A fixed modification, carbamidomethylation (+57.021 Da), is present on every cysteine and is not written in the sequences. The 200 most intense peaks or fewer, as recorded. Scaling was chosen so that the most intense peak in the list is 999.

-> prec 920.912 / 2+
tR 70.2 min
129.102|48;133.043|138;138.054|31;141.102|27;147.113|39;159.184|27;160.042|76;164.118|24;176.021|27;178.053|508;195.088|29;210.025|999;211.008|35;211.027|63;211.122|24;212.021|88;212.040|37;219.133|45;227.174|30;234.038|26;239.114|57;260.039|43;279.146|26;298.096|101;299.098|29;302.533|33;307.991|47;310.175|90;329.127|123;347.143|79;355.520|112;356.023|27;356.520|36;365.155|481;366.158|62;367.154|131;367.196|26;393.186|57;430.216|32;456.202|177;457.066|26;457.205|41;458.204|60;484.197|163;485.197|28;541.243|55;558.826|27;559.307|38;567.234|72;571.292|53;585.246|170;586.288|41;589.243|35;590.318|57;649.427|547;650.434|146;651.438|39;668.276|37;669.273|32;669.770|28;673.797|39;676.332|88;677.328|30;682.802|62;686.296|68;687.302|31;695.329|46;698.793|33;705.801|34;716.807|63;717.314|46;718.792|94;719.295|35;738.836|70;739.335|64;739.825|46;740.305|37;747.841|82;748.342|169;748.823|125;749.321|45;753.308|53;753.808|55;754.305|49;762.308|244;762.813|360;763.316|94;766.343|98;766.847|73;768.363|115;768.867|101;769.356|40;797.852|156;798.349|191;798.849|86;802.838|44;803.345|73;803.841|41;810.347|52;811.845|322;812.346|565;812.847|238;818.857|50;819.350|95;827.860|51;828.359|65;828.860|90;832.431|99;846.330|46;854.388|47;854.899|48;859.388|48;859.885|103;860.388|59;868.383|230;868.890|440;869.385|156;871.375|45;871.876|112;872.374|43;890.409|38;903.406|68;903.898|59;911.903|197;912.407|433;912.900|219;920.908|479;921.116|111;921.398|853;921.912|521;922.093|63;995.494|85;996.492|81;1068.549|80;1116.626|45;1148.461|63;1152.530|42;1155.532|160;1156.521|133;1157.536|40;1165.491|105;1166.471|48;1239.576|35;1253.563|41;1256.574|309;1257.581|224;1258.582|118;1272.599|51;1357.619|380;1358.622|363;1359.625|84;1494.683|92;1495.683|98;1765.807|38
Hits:
1) VSCHTTCYRPTCVIS	0.99
Formula: C75H121N23O25S3; Monoisotopic mass: 1839.8066 Da; Explained intensity: 48%; Cleavages seen: 12 of 14; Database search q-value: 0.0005; Order taken from the database: P10-C12
Annotated peaks:
ion	m/z
immonium C(cam)	133.043
y2	219.133
b3-H2O	329.127
b3	347.143
a4	456.202
a4 isotope	457.205
PTCV internal	458.204
b4	484.197
b4 isotope	485.197
b5-H2O	567.234
PTCVI internal	571.292
b5	585.246
b6-H2O	668.276
y6	676.332
b6	686.296
b6 isotope	687.302
y12-H2O++	738.836
y12-H2O++ isotope	739.335
y12++	747.841
b12-H2O++	753.308
b12-NH3++	753.808
b12-NH3++ isotope	754.305
b12++	762.308
b12++ isotope	762.813
b12++ 2nd isotope	763.316
b13-H2O++	802.838
b13-NH3++	803.345
b13-NH3++ isotope	803.841
b13++	811.845
b13++ isotope	812.346
b13++ 2nd isotope	812.847
y13-H2O++	818.857
y13-NH3++	819.350
y13++	827.860
y13++ isotope	828.359
y13++ 2nd isotope	828.860
y7	832.431
b7	846.330
b14-H2O++	859.388
b14-NH3++	859.885
b14-NH3++ isotope	860.388
b14++	868.383
b14++ isotope	868.890
b14++ 2nd isotope	869.385
y14++	871.375
p-H2O++	911.903
p-NH3++	912.407
p++	920.908
y8	995.494
y8 isotope	996.492
b9-NH3	1148.461
y9	1155.532
b9	1165.491
y10	1256.574
y10 isotope	1257.581
y10 2nd isotope	1258.582
y11	1357.619
y11 isotope	1358.622
y11 2nd isotope	1359.625
y12	1494.683
y12 isotope	1495.683

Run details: Organisms in this study: Homo sapiens and Mus musculus. The proteins underwent trypsin digestion. MS used: Q Exactive.